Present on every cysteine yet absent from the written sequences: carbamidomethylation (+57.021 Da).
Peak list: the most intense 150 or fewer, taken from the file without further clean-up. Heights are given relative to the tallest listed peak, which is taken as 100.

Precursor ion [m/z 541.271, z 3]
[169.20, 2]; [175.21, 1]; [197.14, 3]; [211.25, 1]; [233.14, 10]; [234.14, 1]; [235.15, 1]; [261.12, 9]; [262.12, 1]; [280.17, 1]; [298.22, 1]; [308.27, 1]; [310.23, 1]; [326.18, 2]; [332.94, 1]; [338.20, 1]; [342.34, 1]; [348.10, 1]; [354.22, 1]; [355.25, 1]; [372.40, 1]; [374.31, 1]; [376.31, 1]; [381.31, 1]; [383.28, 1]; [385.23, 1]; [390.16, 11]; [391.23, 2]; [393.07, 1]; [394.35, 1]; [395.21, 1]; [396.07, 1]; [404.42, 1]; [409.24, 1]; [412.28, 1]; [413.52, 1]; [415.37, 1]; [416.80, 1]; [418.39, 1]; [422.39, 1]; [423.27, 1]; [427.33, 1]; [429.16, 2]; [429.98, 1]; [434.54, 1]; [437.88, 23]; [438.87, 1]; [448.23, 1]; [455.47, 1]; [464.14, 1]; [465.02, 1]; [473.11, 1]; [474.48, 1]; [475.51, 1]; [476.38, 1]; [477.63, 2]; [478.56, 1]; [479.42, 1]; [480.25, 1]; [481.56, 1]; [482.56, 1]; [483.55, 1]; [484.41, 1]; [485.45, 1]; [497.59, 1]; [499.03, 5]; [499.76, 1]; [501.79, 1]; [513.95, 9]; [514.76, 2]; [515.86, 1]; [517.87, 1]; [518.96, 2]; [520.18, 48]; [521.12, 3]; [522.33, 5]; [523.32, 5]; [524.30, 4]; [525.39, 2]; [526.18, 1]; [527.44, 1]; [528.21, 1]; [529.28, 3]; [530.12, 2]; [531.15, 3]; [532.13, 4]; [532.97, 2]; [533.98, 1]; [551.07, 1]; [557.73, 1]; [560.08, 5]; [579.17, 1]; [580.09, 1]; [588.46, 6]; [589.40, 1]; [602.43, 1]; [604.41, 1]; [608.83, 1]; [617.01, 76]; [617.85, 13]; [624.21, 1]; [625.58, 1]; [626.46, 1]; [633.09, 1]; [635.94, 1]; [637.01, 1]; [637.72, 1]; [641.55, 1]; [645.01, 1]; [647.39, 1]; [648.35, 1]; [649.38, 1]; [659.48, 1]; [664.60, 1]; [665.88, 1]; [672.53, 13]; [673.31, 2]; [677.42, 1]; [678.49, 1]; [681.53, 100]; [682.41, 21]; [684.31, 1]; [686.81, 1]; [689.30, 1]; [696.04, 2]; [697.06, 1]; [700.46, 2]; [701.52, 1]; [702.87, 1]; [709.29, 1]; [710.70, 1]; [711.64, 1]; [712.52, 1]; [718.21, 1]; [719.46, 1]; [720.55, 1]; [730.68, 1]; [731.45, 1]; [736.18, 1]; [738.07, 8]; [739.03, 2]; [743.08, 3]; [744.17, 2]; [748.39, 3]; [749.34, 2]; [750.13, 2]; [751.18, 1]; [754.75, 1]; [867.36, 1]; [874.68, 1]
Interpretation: M[+15.9949]LEGGEDPLYVARR (prob. 0.99)
Modified residues: oxidation on M1
Elemental formula: C69H112N20O23S
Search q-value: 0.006
Organism: Homo sapiens
Peak identities: 437.88 is y7++, 560.08 is y9++, 588.46 is y10++, 617.01 is y11++, 681.53 is y12++, 738.07 is y13++, 261.12 is b2, 390.16 is b3, 748.39 is b7, 672.53 is y12-H2O++, 233.14 is a2, 391.23 is b3 iso1, 749.34 is b7 iso1

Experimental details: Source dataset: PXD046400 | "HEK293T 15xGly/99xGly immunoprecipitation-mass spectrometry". The sample derives from Homo sapiens. Sample conditions: strain: HEK293T; material: cells; extract: anti-HA immunoprecipitate. For digestion, trypsin was used. Fragment spectra were generated by CID and measured on LTQ Orbitrap Elite. Fragment tolerance: 0.5 m/z.